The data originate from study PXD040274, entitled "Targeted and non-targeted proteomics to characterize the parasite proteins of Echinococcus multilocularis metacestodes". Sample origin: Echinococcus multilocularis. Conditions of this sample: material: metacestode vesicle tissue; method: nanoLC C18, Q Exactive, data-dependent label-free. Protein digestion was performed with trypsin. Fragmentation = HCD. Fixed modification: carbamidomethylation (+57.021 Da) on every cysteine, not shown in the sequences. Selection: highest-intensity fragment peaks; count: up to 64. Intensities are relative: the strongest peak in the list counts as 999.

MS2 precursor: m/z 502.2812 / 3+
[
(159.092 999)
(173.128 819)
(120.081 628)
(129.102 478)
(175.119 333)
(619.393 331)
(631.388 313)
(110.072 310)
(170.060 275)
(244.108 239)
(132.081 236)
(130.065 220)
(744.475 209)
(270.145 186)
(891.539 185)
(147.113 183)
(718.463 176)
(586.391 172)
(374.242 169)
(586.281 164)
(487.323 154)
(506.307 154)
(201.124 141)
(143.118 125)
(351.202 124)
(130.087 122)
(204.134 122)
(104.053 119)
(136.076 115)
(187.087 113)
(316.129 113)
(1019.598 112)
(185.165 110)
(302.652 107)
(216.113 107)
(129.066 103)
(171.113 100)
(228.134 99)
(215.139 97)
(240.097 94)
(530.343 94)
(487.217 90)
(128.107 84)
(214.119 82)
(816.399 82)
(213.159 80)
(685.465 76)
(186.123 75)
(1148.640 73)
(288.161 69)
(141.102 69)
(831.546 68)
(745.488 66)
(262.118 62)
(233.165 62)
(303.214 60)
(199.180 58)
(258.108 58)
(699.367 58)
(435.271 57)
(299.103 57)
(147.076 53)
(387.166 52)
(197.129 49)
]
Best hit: LGWEQFLTNLKR
Confidence: 99%
Modifications: none; Elemental formula: C70H109N19O18; Monoisotopic mass: 1503.8198 Da; Precursor error: +1.3 ppm; Backbone bonds with an ion: 9 of 11; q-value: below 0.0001; Species: Echinococcus multilocularis; Stretches of unproven order: L1-G2, N9-L10
Labelled peaks:
m/z 175.119: y1
m/z 303.214: y2
m/z 530.343: y4
m/z 631.388: y5
m/z 744.475: y6
m/z 891.539: y7
m/z 1019.598: y8
m/z 1148.640: y9
m/z 171.113: b2
m/z 143.118: a2
m/z 120.081: imm(F)
m/z 159.092: imm(W)